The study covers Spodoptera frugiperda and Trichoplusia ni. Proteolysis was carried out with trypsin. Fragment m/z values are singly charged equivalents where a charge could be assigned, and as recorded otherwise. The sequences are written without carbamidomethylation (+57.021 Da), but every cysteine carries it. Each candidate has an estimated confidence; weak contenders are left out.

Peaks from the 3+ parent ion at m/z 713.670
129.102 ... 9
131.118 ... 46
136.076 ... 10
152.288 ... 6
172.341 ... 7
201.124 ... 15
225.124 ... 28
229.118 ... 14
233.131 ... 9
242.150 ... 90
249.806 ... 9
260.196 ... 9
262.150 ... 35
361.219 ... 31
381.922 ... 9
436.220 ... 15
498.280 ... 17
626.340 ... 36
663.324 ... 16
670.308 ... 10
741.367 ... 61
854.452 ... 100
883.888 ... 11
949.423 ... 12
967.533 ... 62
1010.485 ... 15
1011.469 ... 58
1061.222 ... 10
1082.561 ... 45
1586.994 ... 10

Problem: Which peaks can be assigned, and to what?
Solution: y2 +SR 262.150, y3 +V 361.219, y4 +H 498.280, y5 +Q 626.340, y6 +D 741.367, y7 +L 854.452, y8 +I 967.533, y9 +D 1082.561, y11 2+ +DQ 663.324, y16 2+ 949.423, b2 +LQ 242.150, y15-H2O 2+ 883.888, b2-NH3 225.124, internal LD-CO 201.124, internal LD 229.118

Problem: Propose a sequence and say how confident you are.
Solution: {"LQLDDDNDQDILDQHVSR": "high"}

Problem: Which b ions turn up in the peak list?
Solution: b2.

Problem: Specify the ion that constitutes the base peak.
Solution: For m/z 854.452, the assignment is y7: the last 7 residues (LDQHVSR), charge 1+.

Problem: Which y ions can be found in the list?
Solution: y2, y3, y4, y5, y6, y7, y8, y9, y11 and y16.

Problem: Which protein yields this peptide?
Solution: Axin isoform X1 (LOC118264093, A0A9R0E931, Spodoptera frugiperda), residues 425 to 442; it is shared, with other genes numbering 2.